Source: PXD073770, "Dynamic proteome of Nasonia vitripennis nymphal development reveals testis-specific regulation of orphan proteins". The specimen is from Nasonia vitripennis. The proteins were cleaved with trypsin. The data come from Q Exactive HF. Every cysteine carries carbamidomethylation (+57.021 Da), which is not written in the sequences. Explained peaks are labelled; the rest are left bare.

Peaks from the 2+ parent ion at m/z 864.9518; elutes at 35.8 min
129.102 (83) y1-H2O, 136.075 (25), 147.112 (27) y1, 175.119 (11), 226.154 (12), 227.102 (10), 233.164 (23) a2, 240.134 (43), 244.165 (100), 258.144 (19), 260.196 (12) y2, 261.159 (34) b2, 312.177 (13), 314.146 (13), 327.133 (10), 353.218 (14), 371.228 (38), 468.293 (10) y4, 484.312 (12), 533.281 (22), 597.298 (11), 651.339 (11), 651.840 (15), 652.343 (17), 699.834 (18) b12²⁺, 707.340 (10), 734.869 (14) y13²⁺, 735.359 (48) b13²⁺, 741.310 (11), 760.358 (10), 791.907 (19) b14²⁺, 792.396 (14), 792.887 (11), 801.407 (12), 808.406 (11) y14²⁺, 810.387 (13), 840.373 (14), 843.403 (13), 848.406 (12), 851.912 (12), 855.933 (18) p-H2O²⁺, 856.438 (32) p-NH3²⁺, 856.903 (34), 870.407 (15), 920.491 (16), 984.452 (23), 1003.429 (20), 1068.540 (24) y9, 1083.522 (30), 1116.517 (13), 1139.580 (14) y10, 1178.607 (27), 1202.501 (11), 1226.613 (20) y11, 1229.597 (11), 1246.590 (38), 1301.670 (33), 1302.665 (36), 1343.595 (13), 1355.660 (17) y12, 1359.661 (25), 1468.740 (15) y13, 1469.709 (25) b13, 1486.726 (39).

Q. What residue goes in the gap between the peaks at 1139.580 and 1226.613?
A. Between the peaks lies a gap of 87.033, matching serine (S), for which the residue mass is 87.032.

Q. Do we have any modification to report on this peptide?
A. No, nothing to report.

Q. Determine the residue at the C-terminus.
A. Lysine, K.

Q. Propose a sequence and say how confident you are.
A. LFIESAGEEREHAIK
P(correct): 0.99
Could also be: none found

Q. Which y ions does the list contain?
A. y1, y2, y4, y9, y10, y11, y12, y13 and y14.

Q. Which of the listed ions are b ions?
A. b2, b12, b13 and b14.